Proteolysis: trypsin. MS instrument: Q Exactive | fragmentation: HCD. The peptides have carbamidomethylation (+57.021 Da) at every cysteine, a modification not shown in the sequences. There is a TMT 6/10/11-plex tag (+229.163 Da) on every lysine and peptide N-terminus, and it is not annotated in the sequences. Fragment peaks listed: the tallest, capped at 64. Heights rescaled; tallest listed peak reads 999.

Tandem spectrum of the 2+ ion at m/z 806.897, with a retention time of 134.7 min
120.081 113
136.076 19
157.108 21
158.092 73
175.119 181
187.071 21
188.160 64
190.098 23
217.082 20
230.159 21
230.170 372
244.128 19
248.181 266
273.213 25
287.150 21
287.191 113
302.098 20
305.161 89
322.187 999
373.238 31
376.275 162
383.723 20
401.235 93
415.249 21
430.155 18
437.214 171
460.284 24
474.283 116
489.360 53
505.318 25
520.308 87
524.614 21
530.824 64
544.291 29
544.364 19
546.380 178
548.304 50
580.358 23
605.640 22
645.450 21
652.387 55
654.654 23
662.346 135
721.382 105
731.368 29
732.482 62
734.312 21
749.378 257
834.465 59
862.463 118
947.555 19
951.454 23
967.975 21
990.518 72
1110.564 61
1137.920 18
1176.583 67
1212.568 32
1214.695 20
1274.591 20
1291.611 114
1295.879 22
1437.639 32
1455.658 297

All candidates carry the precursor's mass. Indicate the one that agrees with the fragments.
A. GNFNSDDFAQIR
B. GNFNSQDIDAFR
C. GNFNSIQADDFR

Answer: C, GNFNSIQADDFR. Looking at matched b and y ions, we get 8 for A, 10 for B and 14 for C.

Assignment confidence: almost certain, 99%
Annotation:
120.081: immonium F
157.108: y1-H2O+
158.092: y1-NH3+
175.119: y1+
187.071: AD internal
230.170: intact tag
287.191: b1+
302.098: ADD internal
305.161: y2-NH3+
322.187: y2+
373.238: a2+
401.235: b2+
430.155: QADD internal
437.214: y3+
520.308: a3+
548.304: b3+
662.346: b4+
721.382: a5+
731.368: b5-H2O+
734.312: y6-NH3+
749.378: b5+
834.465: a6+
862.463: b6+
951.454: y8+
990.518: b7+
1176.583: b9+
1212.568: y10+
1274.591: b10-NH3+
1291.611: b10+